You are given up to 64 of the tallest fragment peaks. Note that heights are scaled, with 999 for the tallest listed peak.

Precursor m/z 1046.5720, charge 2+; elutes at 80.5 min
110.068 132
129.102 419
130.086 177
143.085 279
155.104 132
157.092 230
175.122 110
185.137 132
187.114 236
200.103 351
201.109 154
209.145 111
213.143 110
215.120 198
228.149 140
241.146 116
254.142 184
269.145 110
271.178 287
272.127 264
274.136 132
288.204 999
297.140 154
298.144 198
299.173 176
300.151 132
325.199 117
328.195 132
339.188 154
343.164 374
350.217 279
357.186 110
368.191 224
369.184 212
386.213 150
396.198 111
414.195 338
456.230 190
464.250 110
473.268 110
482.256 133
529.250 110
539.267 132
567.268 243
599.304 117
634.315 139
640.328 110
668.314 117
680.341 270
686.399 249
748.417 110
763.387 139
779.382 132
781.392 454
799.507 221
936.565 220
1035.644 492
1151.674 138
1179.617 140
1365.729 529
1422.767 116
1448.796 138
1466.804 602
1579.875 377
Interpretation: AAGVDVLTGGTDVHLVLADLR (prob. 0.99)
Modified residues: none | Molecular formula: C91H154N26O30 | Mass error: -1.4 ppm | Backbone bonds with an ion: 10 of 20 | Order taken from the database: A1-G3, T8-D12, L15-D19
Fragment annotation:
110.068 132 ?
129.102 419 ?
130.086 177 ?
143.085 279 ?
155.104 132 ?
157.092 230 ?
175.122 110 y1
185.137 132 ?
187.114 236 ?
200.103 351 b3
201.109 154 ?
209.145 111 ?
213.143 110 ?
215.120 198 ?
228.149 140 ?
241.146 116 ?
254.142 184 ?
269.145 110 ?
271.178 287 y2-NH3
272.127 264 int. GVD
274.136 132 ?
288.204 999 y2
297.140 154 ?
298.144 198 ?
299.173 176 b4
300.151 132 ?
325.199 117 ?
328.195 132 ?
339.188 154 ?
343.164 374 int. AGVD
350.217 279 ?
357.186 110 ?
368.191 224 ?
369.184 212 ?
386.213 150 ?
396.198 111 ?
414.195 338 b5
456.230 190 ?
464.250 110 ?
473.268 110 ?
482.256 133 ?
529.250 110 ?
539.267 132 ?
567.268 243 ?
599.304 117 ?
634.315 139 ?
640.328 110 ?
668.314 117 ?
680.341 270 ?
686.399 249 ?
748.417 110 ?
763.387 139 ?
779.382 132 ?
781.392 454 ?
799.507 221 y7
936.565 220 y8
1035.644 492 y9
1151.674 138 ?
1179.617 140 ?
1365.729 529 ?
1422.767 116 ?
1448.796 138 y14-H2O
1466.804 602 y14
1579.875 377 y15

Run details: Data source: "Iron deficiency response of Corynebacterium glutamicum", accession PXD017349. The sample was sourced from Corynebacterium glutamicum ATCC 13032. The sample: strain: ATCC 13032; genotype: wild type; material: cells; medium: glucose minimal medium; time: late exponential phase; treatment: regular iron; dose: 36 µM iron. Enzyme: trypsin. MS/MS acquired on TripleTOF 6600.